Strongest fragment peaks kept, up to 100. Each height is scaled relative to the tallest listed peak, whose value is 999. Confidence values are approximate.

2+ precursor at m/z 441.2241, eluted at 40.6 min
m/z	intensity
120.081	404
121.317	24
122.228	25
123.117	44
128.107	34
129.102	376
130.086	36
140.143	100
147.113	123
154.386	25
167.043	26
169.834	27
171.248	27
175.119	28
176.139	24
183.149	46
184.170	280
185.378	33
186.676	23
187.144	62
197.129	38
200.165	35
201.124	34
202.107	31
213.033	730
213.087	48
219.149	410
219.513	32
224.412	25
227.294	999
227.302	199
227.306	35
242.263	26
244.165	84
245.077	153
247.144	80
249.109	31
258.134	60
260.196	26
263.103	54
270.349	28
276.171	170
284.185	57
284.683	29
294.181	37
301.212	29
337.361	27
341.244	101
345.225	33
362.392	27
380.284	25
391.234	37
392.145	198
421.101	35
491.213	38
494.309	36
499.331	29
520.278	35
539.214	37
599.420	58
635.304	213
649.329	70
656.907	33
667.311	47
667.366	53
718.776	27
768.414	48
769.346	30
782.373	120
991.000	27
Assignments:
244.17: y(2) +KP
391.23: y(3) +F
520.28: y(4) +E
635.30: y(5) +D
782.37: y(6) +F
247.14: b(2) +VF
491.21: b(4) +DE
219.15: a(2)
392.15: internal FDE
539.21: internal FDEF
120.08: Imm-F
Rank 1: VFDEFKP - 0.80
Precursor neutral mass: 880.434 Da

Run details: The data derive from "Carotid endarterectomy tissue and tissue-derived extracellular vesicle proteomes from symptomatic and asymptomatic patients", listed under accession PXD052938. Species: Homo sapiens. The protease used was trypsin. How were the spectra acquired? On Orbitrap Exploris 480, using HCD.